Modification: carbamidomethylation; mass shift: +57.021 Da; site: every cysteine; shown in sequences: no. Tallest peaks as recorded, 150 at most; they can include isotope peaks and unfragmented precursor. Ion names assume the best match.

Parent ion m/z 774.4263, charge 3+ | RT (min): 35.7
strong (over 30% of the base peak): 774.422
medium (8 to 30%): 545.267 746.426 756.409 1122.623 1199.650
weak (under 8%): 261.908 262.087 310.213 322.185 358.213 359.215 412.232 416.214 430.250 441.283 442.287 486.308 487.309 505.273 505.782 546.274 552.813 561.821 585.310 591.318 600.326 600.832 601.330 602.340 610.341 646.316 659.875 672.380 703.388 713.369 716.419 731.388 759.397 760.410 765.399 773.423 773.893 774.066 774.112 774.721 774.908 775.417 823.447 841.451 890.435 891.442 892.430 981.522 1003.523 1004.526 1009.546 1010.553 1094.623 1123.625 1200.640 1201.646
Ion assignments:
m/z 545.267: y5
m/z 646.316: y6 +T
m/z 759.397: y7 +L
m/z 890.435: y8 +M
m/z 1003.523: y9 +L
m/z 1199.650: y11 +PV
m/z 600.326: y11²⁺
m/z 841.451: b8
m/z 1009.546: b10 +PA
m/z 505.273: b10²⁺
m/z 1122.623: b11 +L
m/z 561.821: b11²⁺
m/z 610.341: b12²⁺ +P
m/z 659.875: b13²⁺ +V
m/z 716.419: b14²⁺ +L
m/z 591.318: y11-H2O²⁺
m/z 823.447: b8-H2O
m/z 552.813: b11-H2O²⁺
m/z 601.330: b12-H2O²⁺
m/z 1094.623: a11
m/z 774.422: precursor³⁺
m/z 310.213: int(LPV)
m/z 358.213: int(LML)
m/z 546.274: y5 isotope
m/z 600.832: y11²⁺ isotope
m/z 891.442: y8 isotope
m/z 1004.526: y9 isotope
m/z 1010.553: b10 isotope
m/z 1123.625: b11 isotope
Rank 1: RLQDALGSPALPVLMLTPSADR 90%
Precursor mass error: -0.1 ppm
Intensity explained: 70%
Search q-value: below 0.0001
Protein match: histidine kinase (MXAN_5715, Q1D0H0)
Precursor neutral mass: 2320.257 Da

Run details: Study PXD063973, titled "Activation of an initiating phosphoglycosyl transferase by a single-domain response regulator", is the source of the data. Sample: Myxococcus xanthus DK 1622. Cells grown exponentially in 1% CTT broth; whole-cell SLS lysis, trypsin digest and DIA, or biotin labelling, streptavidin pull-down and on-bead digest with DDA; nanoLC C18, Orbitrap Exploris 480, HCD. Experimental condition: strain: DK1622 background; material: cells. The digesting enzyme was trypsin. Data were collected with HCD fragmentation on Orbitrap Exploris 480.